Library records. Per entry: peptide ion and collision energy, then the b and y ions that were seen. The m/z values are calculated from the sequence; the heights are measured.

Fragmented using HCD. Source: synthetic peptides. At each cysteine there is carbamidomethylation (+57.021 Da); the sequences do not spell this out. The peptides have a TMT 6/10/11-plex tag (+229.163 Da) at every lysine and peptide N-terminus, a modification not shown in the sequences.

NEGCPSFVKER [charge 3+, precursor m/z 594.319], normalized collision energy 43
[175.119,100] [y(1)] | [304.162,18] [y(2)] | [344.213,74] [b(1)] | [473.256,82] [b(2)] | [530.277,79] [b(3)] |
[546.324,4] [y(7)++] | [661.419,5] [y(3)] | [690.308,61] [b(4)] | [760.488,5] [y(4)] | [874.393,13] [b(6)] |
[907.556,4] [y(5)] | [994.588,5] [y(6)] | [1021.461,7] [b(7)] | [1091.641,13] [y(7)] | [1308.693,3] [y(9)]

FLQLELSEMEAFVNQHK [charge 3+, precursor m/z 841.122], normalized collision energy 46
[257.171,8] [y(2)++] | [376.276,69] [y(1)] | [377.239,38] [b(1)] | [490.323,43] [b(2)] | [513.335,37] [y(2)] |
[618.381,100] [b(3)] | [641.393,6] [y(3)] | [731.465,55] [b(4)] | [755.436,14] [y(4)] | [854.505,6] [y(5)] |
[860.508,88] [b(5)] | [973.592,17] [b(6)] | [1001.573,2] [y(6)] | [1060.624,10] [b(7)] | [1189.667,12] [b(8)] |
[1320.707,2] [b(9)] | [1449.750,2] [b(10)]

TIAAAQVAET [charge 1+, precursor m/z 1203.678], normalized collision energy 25
[331.218,7] [b(1)] | [444.302,20] [b(2)] | [515.339,28] [b(3)] | [547.272,1] [y(5)] | [586.376,39] [b(4)] |
[657.413,47] [b(5)] | [760.384,1] [y(8)] | [785.472,77] [b(6)] | [873.468,1] [y(9)] | [884.540,100] [b(7)] |
[955.577,53] [b(8)] | [1084.620,70] [b(9)]

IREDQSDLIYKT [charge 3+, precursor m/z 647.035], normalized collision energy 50
[120.066,2] [y(1)] | [250.181,17] [b(2)++] | [314.703,12] [b(3)++] | [343.254,31] [b(1)] | [372.216,96] [b(4)++] |
[436.245,9] [b(5)++] | [477.323,29] [y(2)] | [479.761,10] [b(6)++] | [499.355,6] [b(2)] | [537.275,100] [b(7)++] |
[593.817,4] [b(8)++] | [628.398,5] [b(3)] | [640.387,26] [y(3)] | [743.425,36] [b(4)] | [753.471,4] [y(4)] |
[871.484,3] [b(5)] | [958.516,2] [b(6)] | [1073.542,39] [b(7)] | [1186.627,3] [b(8)]

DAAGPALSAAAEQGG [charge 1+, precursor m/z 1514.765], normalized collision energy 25
[261.119,1] [y(3)] | [345.197,17] [b(1)] | [390.162,1] [y(4)] | [416.234,13] [b(2)] | [461.199,1] [y(5)] |
[487.271,25] [b(3)] | [532.236,2] [y(6)] | [544.293,27] [b(4)] | [603.273,2] [y(7)] | [641.346,4] [b(5)] |
[690.305,5] [y(8)] | [712.383,44] [b(6)] | [803.389,4] [y(9)] | [825.467,100] [b(7)] | [912.499,58] [b(8)] |
[971.479,25] [y(11)] | [983.536,67] [b(9)] | [1028.501,34] [y(12)] | [1054.573,91] [b(10)] | [1099.538,9] [y(13)] |
[1125.610,77] [b(11)] | [1170.575,16] [y(14)] | [1254.653,90] [b(12)] | [1382.711,78] [b(13)] | [1439.733,25] [b(14)]

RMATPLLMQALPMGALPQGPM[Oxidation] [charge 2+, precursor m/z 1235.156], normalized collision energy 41
[166.053,25] [y(1)] | [263.106,100] [y(2)] | [320.127,100] [y(3)] | [386.271,11] [b(1)] | [448.186,7] [y(4)] |
[517.312,2] [b(2)] | [545.239,50] [y(5)] | [588.349,3] [b(3)] | [658.323,2] [y(6)] | [671.880,42] [b(10)++] |
[689.397,4] [b(4)] | [728.422,11] [b(11)++] | [870.980,2] [b(14)++] | [899.533,6] [b(6)] | [1012.617,6] [b(7)] |
[1143.658,6] [b(8)] | [1342.754,7] [b(10)] | [1455.838,4] [b(11)]

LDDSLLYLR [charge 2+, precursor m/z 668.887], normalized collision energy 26
[175.119,47] [y(1)] | [288.203,4] [y(2)] | [343.254,17] [b(1)] | [451.266,5] [y(3)] | [458.281,38] [b(2)] |
[573.308,100] [b(3)] | [764.466,91] [y(6)] | [773.424,15] [b(5)] | [879.493,38] [y(7)] | [886.508,45] [b(6)] |
[994.520,20] [y(8)] | [1049.572,35] [b(7)] | [1162.656,30] [b(8)]

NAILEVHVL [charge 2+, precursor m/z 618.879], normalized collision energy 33
[132.102,2] [y(1)] | [231.170,4] [y(2)] | [344.213,2] [b(1)] | [368.229,14] [y(3)] | [415.250,3] [b(2)] |
[467.298,4] [y(4)] | [503.798,100] [b(7)++] | [528.334,11] [b(3)] | [553.332,26] [b(8)++] | [641.418,11] [b(4)] |
[770.461,53] [b(5)] | [869.529,82] [b(6)] | [1006.588,1] [b(7)]